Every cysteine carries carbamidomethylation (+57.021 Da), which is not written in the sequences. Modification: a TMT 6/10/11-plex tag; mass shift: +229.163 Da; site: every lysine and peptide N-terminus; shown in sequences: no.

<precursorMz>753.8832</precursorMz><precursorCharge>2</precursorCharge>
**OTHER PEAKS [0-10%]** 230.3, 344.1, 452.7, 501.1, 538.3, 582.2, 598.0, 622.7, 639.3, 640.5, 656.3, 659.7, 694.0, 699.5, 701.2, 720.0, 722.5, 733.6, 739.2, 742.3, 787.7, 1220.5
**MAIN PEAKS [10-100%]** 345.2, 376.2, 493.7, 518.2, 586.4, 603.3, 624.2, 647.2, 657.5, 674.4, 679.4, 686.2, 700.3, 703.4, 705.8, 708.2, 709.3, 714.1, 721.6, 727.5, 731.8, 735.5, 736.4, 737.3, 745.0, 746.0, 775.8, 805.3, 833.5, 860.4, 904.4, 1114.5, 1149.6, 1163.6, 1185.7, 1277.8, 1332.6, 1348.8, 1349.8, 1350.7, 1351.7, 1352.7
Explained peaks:
376.2	y3-NH3
518.2	b3
603.3	y5
647.2	b4
674.4	y6
745.0	p-H2O^2
805.3	a6
833.5	b6
860.4	y8
904.4	b7
1114.5	b9
1149.6	y10
1185.7	b10
1220.5	y11
1332.6	b11
What it could be: {"GACEGEAPLAFR": "99%"}
Modified residues: only the fixed ones; Precursor mass error: +1.3 ppm; Intensity explained: 43%; Cleavages seen: 9 of 11; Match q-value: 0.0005; Protein's organism: Paratrimastix pyriformis; Measured neutral mass: 1505.752 Da; Order taken from the database: G5-E6, P8-L9

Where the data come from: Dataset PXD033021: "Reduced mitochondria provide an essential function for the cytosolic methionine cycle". Sample organism: Paratrimastix pyriformis. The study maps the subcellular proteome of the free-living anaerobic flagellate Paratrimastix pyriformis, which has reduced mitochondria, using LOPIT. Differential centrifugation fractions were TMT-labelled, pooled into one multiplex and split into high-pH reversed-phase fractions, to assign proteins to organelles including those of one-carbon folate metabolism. Conditions of this sample: material: cells; tmt channels: differential centrifugation subcellular fractions (LOPIT). Digestion of the proteins employed trypsin. Fragmentation was carried out by CID, with Orbitrap Fusion as the instrument. Low-resolution MS/MS; allow 0.5 m/z on fragment masses.